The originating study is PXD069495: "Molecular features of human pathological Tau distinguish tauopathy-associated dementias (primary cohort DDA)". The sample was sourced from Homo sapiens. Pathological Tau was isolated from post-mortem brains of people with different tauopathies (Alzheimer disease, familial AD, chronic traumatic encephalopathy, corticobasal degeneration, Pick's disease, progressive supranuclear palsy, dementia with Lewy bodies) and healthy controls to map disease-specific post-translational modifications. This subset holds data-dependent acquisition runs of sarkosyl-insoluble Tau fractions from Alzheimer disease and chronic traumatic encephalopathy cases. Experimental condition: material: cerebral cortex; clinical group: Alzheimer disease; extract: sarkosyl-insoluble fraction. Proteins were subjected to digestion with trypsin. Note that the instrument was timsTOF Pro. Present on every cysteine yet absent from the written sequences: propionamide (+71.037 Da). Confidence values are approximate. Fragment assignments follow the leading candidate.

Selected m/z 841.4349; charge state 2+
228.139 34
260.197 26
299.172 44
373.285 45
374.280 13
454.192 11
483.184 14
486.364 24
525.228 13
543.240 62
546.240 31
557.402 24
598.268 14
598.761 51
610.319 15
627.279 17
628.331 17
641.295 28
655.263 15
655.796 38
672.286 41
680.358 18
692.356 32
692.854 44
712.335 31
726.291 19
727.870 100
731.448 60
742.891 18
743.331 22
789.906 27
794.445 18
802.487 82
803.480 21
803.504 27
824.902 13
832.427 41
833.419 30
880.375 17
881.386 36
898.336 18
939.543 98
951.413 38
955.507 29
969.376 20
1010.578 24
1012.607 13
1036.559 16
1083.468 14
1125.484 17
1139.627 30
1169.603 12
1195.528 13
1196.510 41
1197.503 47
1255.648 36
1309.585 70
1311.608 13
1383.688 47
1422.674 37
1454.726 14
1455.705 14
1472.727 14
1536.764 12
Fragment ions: 260.197 = y2+, 373.285 = y3+, 486.364 = y4+, 557.402 = y5+, 731.448 = y6+, 802.487 = y7+, 939.543 = y8+, 1010.578 = y9+, 1139.627 = y10+, 1383.688 = y12+, 692.356 = y12++, 1454.726 = y13+, 727.870 = y13++, 228.139 = b2+, 299.172 = b3+, 543.240 = b5+, 672.286 = b6+, 743.331 = b7+, 880.375 = b8+, 951.413 = b9+, 1125.484 = b10+, 1196.510 = b11+, 598.761 = b11++, 1309.585 = b12+, 1422.674 = b13+, 525.228 = b5-H2O+, 655.263 = b6-NH3+, 726.291 = b7-NH3+, 832.427 = precursor-H2O++, 692.854 = y12++ iso1
Top candidate: NLAEDEAHACAILIK
Probability correct: 0.99
Modifications: only the fixed ones | Formula: C72H120N20O24S | Calculated monoisotopic mass: 1680.8505 Da | Error: +2.8 ppm | Matched intensity: 63% | Cleavages seen: 11 of 14 | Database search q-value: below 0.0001 | Order not shown by the fragments: N1-L2, E4-D5, I14-K15